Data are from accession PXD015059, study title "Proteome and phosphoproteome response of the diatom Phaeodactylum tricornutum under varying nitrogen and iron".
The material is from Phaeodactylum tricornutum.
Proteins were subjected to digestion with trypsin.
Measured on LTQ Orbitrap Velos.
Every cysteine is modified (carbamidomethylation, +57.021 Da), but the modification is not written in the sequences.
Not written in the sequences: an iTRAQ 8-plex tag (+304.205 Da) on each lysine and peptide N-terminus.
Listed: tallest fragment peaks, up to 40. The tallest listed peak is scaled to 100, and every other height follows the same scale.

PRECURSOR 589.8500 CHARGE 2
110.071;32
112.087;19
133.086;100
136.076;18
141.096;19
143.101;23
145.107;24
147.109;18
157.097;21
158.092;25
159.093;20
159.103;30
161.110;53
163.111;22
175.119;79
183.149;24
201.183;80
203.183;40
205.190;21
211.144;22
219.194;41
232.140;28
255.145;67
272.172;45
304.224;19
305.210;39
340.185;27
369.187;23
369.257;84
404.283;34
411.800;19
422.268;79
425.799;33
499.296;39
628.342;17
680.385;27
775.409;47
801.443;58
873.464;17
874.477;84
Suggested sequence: VFELNPR
Certainty: 90%
Also possible: none
Modified residues: only the fixed ones | Precursor error: +7.8 ppm | Protein: Heat shock protein 90 (PTTT1_LOCUS36965, A0A8J9SS28) | Species: Phaeodactylum tricornutum | Precursor neutral mass: 1177.685 Da
Labelled peaks: 175.119 y1; 255.145 y2-NH3; 775.409 y6; 272.172 y2; 305.210 whole tag; 499.296 y4; 404.283 b1; 158.092 y1-NH3; 369.187 y3-NH3; 112.087 immonium R-NH3; 628.342 y5